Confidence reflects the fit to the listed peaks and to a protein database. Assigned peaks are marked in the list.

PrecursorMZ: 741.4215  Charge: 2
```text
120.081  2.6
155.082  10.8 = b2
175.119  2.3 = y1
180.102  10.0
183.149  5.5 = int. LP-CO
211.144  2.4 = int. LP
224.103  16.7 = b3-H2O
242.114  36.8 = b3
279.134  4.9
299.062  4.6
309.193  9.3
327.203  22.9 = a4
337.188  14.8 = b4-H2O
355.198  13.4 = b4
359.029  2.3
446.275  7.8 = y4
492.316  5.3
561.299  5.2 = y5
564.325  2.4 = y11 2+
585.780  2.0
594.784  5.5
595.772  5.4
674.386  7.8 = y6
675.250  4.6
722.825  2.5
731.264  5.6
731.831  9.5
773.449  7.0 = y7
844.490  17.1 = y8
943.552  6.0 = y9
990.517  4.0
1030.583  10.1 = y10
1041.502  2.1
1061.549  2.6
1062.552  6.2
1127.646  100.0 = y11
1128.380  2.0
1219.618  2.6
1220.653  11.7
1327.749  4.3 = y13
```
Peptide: PGSLPSVAVLDITGR
Confidence: near certain
Modified residues: none; Elemental formula: C65H112N18O21; Error: +2.4 ppm; Matched intensity: 74%; Bonds covered: 11 of 14; Source protein: Ribonuclease R (rnr, Q578A4); Location: 91-105; Organism: Brucella abortus; Order taken from the database: P1-G2, I12-G14

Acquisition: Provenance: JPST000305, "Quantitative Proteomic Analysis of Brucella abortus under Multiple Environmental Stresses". The sample was prepared from Brucella abortus. Cells were washed, sonicated in lysis buffer, then proteins were reduced, alkylated and trypsin-digested in solution. Nano-LC C18, 195 min gradient, Q Exactive HF, data-dependent top-15 HCD, label-free quantification with Proteome Discoverer/SEQUEST. The sample: strain: 104-M; material: cells. The proteins were cleaved with trypsin.